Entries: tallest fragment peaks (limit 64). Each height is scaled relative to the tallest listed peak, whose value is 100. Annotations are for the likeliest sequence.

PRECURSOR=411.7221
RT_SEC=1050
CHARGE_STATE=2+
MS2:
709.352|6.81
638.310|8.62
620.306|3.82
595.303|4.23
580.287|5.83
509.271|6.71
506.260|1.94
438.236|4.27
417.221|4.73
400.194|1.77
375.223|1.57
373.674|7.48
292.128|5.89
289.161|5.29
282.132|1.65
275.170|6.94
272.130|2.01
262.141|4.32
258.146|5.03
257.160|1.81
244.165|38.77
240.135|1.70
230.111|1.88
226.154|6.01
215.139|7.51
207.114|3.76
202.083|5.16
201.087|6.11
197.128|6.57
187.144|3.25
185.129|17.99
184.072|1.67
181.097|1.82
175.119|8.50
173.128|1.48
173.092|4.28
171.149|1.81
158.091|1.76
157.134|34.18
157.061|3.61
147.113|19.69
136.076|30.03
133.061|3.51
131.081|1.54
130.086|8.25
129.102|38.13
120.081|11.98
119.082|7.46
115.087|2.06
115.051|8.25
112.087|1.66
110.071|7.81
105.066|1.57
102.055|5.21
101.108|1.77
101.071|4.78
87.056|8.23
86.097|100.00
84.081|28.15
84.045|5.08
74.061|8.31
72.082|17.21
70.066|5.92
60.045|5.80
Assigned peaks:
147.113 y1
275.170 y2
438.236 y3
509.271 y4
638.310 y5
709.352 y6
185.129 b2
129.102 y1-H2O
130.086 y1-NH3
257.160 y2-H2O
258.146 y2-NH3
620.306 y5-H2O
157.134 a2
173.092 int AE-CO
201.087 int AE
292.128 int YQ
84.045 Imm-E-H2O
84.081 Imm-K-NH3
86.097 Imm-L/I
101.071 Imm-Q
101.108 Imm-K
102.055 Imm-E
136.076 Imm-Y
Putative peptide: LAEAYQK (confidence 99%)
Formula: C37H59N9O12 | Precursor mass error: +1.6 ppm | Share of listed intensity explained: 61% | Backbone bonds with an ion: 6 of 6 | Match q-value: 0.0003 | Order taken from the database: none

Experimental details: Cleavage enzyme: trypsin.